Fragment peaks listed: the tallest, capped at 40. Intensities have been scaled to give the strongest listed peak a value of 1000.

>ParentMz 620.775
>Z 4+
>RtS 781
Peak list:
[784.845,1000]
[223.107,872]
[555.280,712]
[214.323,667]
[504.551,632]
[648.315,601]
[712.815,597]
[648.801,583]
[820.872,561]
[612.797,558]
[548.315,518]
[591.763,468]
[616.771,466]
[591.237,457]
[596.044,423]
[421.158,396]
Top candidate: SYKM[Oxidation]ADEAGSEADHEGTHSTKRG - 90%
Mods: oxidation on M4
Elemental formula: C99H154N32O41S
Calculated mass: 2479.0670 Da
Cleavages seen: 8 of 22
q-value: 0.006
Source protein: Fibrinogen alpha chain (FGA, P02671)
Species: Homo sapiens
Observed mass: 2479.071 Da
Peak annotations:
a2: 223.107
b7^2: 421.158
y14^3: 504.551
y5: 548.315
y10^2: 555.280
y11^2: 612.797
y12^2: 648.315
y13^2: 712.815
y15^2: 784.845

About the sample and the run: Origin (species): Homo sapiens. Experimental condition: material: blood serum; clinical group: healthy; extract: endogenous peptides (below 10 kDa ultrafiltrate, C18 desalted). The spectra come from peptides that were not subjected to protease digestion. Mass spectrometer used: Q Exactive HF.